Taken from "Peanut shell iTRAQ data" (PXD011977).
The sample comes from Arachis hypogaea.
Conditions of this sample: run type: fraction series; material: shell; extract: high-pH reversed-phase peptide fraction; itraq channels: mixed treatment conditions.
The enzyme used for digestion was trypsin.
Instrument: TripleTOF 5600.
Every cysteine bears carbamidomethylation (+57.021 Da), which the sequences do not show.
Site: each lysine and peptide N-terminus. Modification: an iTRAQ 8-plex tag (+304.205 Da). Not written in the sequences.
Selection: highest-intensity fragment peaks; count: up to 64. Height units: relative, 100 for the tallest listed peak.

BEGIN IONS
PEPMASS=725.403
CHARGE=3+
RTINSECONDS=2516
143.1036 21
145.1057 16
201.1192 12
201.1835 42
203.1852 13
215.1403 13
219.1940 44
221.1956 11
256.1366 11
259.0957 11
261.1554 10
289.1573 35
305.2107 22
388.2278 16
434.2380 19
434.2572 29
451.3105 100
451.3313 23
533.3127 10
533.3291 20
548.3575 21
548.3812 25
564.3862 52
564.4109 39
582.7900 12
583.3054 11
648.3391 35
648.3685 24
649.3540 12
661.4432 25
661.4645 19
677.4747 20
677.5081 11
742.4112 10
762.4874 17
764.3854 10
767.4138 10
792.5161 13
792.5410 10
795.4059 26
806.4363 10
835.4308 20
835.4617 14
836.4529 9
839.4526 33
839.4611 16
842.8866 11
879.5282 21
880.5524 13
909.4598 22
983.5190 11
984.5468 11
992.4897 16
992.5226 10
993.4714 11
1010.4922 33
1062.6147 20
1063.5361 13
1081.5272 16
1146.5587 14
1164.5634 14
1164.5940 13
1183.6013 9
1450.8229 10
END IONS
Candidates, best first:
- EVDFNTATLSDILK | 0.99
Elemental formula: C83[13C]14H160N22[15N]2O31; Bonds covered: 9 of 13; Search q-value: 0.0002; Protein match: DEK-C domain-containing protein (Ahy_B03g063975, A0A444ZYK0); Organism: Arachis hypogaea; Order taken from the database: E1-V2, N5-T6, T8-L9, S10-D11
Labelled peaks:
y1 451.3105
b2 533.3127
y2 564.3862
b3 648.3391
y3 677.4747
a4 767.4138
b4 795.4059
y5 879.5282
b6-H2O 992.4897
b6-NH3 993.4714
b6 1010.4922
b7 1081.5272
b8-H2O 1164.5634